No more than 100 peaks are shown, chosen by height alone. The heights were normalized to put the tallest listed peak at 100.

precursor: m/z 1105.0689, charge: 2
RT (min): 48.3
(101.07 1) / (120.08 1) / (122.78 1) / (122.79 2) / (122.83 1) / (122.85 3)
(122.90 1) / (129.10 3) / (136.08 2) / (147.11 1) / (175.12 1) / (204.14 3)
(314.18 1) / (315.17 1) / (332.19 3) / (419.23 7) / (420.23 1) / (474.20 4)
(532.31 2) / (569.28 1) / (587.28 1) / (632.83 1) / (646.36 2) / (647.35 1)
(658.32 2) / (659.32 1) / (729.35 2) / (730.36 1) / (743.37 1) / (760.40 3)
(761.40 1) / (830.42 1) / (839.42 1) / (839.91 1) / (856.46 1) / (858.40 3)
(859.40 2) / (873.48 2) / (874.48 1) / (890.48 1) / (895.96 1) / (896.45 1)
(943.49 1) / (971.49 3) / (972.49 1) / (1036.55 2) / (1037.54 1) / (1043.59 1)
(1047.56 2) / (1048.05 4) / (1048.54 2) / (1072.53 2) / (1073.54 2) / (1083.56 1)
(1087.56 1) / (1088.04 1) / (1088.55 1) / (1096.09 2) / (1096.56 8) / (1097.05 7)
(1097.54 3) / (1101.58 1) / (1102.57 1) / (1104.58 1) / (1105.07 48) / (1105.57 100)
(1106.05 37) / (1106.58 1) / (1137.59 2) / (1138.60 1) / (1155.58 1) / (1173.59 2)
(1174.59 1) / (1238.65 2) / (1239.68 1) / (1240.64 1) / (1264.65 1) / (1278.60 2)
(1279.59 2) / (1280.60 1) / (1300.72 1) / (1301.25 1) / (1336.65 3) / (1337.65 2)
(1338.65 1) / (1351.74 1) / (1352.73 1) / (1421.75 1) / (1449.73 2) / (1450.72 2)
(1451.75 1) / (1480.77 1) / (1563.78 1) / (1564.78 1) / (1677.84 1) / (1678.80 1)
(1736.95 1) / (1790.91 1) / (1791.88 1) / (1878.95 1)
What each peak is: 147.11 y1 +K, 204.14 y2 +G, 332.19 y3 +Q, 419.23 y4 +S, 532.31 y5 +L, 646.36 y6 +N, 760.40 y7 +N, 873.48 y8 +L, 1036.55 y9 +Y, 1137.59 y10 +T, 1238.65 y11 +T, 1351.74 y12 +L, 1480.77 y13 +E, 1047.56 y19++, 474.20 b4, 587.28 b5 +L, 658.32 b6 +A, 729.35 b7 +A, 858.40 b8 +E, 971.49 b9 +L, 1072.53 b10 +T, 1173.59 b11 +T, 1336.65 b12 +Y, 1449.73 b13 +L, 1563.78 b14 +N, 1677.84 b15 +N, 839.42 b15++, 1790.91 b16 +L, 895.96 b16++, 129.10 y1-H2O, 314.18 y3-H2O, 315.17 y3-NH3, 743.37 y7-NH3, 856.46 y8-NH3, 1155.58 b11-H2O, 830.42 b15-H2O++, 943.49 a9, 1096.56 precursor-NH3++, 1105.07 precursor++, 101.07 imm(Q), 136.08 imm(Y), 420.23 y4 isotope, 659.32 b6 isotope, 730.36 b7 isotope, 761.40 y7 isotope, 839.91 b15++ isotope, 859.40 b8 isotope, 874.48 y8 isotope, 896.45 b16++ isotope, 972.49 b9 isotope, 1048.05 y19++ isotope, 1073.54 b10 isotope, 1105.57 precursor++ isotope, 1138.60 y10 isotope, 1174.59 b11 isotope, 1337.65 b12 isotope, 1338.65 b12 2nd isotope, 1450.72 b13 isotope, 1564.78 b14 isotope
Proposed sequence: DRSDLAAELTTYLNNLSQGK
Confidence: 99%
Formula: C93H153N27O35 | Calculated monoisotopic mass: 2208.1022 Da | Explained intensity: 74% | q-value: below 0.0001 | Measured neutral mass: 2208.123 Da | Residues whose order the peaks leave open: R2-D4

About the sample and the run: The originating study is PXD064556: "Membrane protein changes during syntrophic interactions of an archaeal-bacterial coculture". The study's record names Nitratidesulfovibrio vulgaris str. Hildenborough and Methanococcus maripaludis S2. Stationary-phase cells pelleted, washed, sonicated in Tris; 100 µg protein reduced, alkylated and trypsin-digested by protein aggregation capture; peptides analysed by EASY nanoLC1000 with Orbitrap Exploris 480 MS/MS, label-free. Recorded for this sample: material: whole cells; medium: CCMA medium, anaerobic, 37 °C; time: stationary phase. The proteins had been digested by trypsin. Setup: Orbitrap Exploris 480, HCD.